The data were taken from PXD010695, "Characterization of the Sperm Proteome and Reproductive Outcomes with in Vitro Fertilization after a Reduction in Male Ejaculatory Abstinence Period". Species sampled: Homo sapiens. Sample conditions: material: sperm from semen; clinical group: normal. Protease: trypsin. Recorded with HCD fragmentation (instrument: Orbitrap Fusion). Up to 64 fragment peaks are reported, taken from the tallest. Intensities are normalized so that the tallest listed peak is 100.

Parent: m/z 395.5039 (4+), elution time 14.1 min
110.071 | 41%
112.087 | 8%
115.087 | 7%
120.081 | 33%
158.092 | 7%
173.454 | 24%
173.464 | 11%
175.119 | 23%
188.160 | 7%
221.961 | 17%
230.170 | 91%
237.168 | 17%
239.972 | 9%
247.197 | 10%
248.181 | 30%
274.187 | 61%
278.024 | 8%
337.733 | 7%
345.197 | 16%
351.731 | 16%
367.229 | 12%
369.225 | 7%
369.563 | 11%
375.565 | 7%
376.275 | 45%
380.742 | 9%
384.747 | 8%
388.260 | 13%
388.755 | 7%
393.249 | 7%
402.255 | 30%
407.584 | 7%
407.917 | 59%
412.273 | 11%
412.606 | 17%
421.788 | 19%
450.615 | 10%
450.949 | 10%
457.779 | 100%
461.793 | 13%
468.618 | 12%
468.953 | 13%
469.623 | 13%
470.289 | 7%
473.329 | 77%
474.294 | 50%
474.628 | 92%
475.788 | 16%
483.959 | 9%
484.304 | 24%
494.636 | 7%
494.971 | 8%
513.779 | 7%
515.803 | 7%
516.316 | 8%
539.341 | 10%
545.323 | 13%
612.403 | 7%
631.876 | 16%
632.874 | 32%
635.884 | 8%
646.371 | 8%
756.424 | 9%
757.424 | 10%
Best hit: (tmt)-DK(tmt)TFRPK(tmt) - 0.99
Modified residues: a TMT 6/10/11-plex tag on the N-terminus, a TMT 6/10/11-plex tag on K2 and a TMT 6/10/11-plex tag on K7
Calculated mass: 1577.9862 Da
Error: +0.2 ppm
Share of listed intensity explained: 31%
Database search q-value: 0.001
Order taken from the database: none
Matched peaks: 112.09: Imm-R-NH3 | 120.08: Imm-F | 230.17: cleaved tag | 237.17: y2^2+ | 345.20: b1 | 351.73: b2^2+ | 369.56: b5^3+ | 376.28: y1 | 388.76: y4^2+ | 393.25: b3-H2O^2+ | 402.26: b3^2+ | 412.27: y6^3+ | 473.33: y2 | 475.79: b4^2+ | 545.32: b5-NH3^2+ | 612.40: y3-NH3